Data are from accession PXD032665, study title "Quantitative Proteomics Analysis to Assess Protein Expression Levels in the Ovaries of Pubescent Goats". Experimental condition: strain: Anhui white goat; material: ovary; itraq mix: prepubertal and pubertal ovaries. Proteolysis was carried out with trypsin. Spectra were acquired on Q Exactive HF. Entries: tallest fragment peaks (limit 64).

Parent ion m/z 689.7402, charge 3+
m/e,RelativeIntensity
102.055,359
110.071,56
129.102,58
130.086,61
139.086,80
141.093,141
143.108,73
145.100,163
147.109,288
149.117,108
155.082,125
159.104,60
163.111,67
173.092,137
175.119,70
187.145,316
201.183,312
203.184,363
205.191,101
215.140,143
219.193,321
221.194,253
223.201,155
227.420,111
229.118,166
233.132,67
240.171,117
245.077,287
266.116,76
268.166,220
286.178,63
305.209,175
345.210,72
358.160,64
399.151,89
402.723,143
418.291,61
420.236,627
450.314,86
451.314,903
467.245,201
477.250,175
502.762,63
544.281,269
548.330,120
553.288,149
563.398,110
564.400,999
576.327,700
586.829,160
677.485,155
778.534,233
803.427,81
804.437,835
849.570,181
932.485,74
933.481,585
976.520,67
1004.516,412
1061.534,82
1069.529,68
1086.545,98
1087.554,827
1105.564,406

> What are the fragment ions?
* 102.06 = immonium E
* 155.08 = internal AT-H2O
* 173.09 = internal AT
* 187.15 = internal TI-CO
* 215.14 = internal TI
* 229.12 = internal LD
* 245.08 = internal DE
* 305.21 = tag ion
* 358.16 = internal LDE
* 420.24 = b1
* 451.31 = y1
* 548.33 = a3
* 564.40 = y2
* 576.33 = b3
* 677.49 = y3
* 778.53 = y4
* 804.44 = b5
* 849.57 = y5
* 933.48 = b6
* 976.52 = a7
* 1004.52 = b7
* 1087.55 = b8-H2O
* 1105.56 = b8

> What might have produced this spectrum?
1. [iTRAQ8plex]-N[Deamidated]GVLDEATIATILK[iTRAQ8plex] | 99%